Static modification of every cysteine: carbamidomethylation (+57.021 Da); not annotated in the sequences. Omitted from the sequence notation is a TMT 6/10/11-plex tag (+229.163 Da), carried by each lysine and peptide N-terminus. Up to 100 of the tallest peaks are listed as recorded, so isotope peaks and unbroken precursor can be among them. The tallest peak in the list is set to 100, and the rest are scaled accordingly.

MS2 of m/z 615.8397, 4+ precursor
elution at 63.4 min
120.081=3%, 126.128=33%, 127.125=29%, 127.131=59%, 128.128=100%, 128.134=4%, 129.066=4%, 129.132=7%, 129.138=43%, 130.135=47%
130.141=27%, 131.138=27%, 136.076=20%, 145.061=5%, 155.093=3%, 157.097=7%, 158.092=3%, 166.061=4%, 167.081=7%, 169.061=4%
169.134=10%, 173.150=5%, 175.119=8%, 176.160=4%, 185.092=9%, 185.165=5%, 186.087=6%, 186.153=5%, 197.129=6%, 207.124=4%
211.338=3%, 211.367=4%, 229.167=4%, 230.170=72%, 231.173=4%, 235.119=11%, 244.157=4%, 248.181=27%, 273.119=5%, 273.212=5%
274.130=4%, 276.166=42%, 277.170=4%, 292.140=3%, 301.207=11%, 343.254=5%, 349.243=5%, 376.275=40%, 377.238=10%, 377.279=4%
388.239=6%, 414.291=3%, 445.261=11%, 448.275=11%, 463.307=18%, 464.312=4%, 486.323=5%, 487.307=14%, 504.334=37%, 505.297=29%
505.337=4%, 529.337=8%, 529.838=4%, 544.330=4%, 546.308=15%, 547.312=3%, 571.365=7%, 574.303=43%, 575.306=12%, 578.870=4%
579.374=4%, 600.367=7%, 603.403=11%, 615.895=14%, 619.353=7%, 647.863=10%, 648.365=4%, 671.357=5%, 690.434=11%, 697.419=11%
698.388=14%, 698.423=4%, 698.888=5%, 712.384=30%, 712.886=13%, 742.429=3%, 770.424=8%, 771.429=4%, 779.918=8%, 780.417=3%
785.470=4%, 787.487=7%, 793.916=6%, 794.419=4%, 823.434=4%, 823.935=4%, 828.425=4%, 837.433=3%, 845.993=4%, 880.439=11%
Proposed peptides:
- FAGPYDKGEYSPSVQK (confidence 99%)
Error: -0.3 ppm | Intensity explained: 62% | Cleavages seen: 13 of 15 | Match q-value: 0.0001 | Protein match: Uricase (Uox, P25688) | Taxon: Mus musculus | Order not shown by the fragments: P4-D6
Peaks accounted for: 120.081 is Imm-F, 126.128 is reporter, 127.125 is reporter, 127.131 is reporter, 128.128 is reporter, 128.134 is reporter, 129.132 is reporter, 129.138 is reporter, 130.135 is reporter, 130.141 is reporter, 131.138 is reporter, 136.076 is Imm-Y, 230.170 is cleaved tag, 231.173 is cleaved tag 13C, 244.157 is y(2)-NH3²⁺, 349.243 is a(1), 376.275 is y(1), 377.238 is b(1), 377.279 is y(1) 13C, 448.275 is b(2), 486.323 is y(2)-H2O, 487.307 is y(2)-NH3, 504.334 is y(2), 505.297 is b(3), 505.337 is y(2) 13C, 544.330 is internal KGE, 603.403 is y(3), 619.353 is b(7)²⁺, 647.863 is b(8)²⁺, 648.365 is b(8)²⁺ 13C, 690.434 is y(4), 712.384 is b(9)²⁺, 712.886 is b(9)²⁺ 13C, 787.487 is y(5), 793.916 is b(10)²⁺, 794.419 is b(10)²⁺ 13C, 828.425 is b(11)-H2O²⁺, 837.433 is b(11)²⁺, 880.439 is b(6)

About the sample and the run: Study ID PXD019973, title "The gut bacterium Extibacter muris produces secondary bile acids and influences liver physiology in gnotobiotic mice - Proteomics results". Species: Mus musculus. Mice were colonized from birth with the minimal microbiota Oligo-MM with or without Extibacter muris and fed a low-fat or high-fat diet for eight weeks. Liver proteomes were measured by TMT-labelled untargeted proteomics to assess the effect of E. muris colonization. Cleaved with trypsin. The mass spectrometer used for acquisition was Q Exactive HF.